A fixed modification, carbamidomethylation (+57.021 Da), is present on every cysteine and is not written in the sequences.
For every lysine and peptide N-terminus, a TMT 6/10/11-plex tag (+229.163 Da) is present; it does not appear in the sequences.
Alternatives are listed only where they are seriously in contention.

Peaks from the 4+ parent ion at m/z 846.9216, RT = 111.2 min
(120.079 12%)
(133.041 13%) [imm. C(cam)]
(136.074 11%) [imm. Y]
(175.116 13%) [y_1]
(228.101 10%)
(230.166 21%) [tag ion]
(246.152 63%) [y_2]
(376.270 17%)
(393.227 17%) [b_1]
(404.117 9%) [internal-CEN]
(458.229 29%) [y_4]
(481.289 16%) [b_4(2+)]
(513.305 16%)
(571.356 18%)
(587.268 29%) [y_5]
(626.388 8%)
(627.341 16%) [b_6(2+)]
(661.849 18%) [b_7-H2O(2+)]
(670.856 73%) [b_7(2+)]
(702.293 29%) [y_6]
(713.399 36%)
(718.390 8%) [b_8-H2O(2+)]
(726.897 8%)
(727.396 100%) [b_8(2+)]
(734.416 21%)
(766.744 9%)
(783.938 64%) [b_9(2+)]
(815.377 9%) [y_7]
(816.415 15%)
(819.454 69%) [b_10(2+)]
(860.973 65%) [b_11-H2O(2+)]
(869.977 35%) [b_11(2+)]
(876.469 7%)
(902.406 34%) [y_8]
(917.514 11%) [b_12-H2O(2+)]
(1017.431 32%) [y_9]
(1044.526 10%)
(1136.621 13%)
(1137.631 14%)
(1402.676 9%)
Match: YPNKYESIIATLCENLDSLDEPDAR (confident, 99%)
Modifications: only the fixed ones
Formula: C142[13C]8H236N34[15N]2O50S
Precursor mass error: -11.4 ppm
Share of listed intensity explained: 78%
Bonds covered: 16 of 24
From protein: AP-2 complex subunit beta (Ap2b1, Q9DBG3)
Residues: 421-445
Observed mass: 3383.657 Da
Order not fixed by the main ion series: P2-K4, Y5-E6, L12-L16, P22-D23
Probable co-eluting peptide: TLENELDELDPDNALLPAGLR/3 at m/z 846.44, with 513.305 [y_5], 626.388 [y_6], 816.415 [b_5], 1044.526 [b_7], 1136.621 [y_11]

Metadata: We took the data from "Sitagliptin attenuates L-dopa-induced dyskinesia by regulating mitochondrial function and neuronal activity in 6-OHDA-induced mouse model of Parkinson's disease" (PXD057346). The sample comes from Mus musculus. Sample conditions: run type: fraction series; material: striatum; mixed conditions: vehicle + L-dopa and sitagliptin + L-dopa; fraction: fraction 07. The protease used was trypsin. Acquisition details: instrument Orbitrap Exploris 240, fragmentation HCD.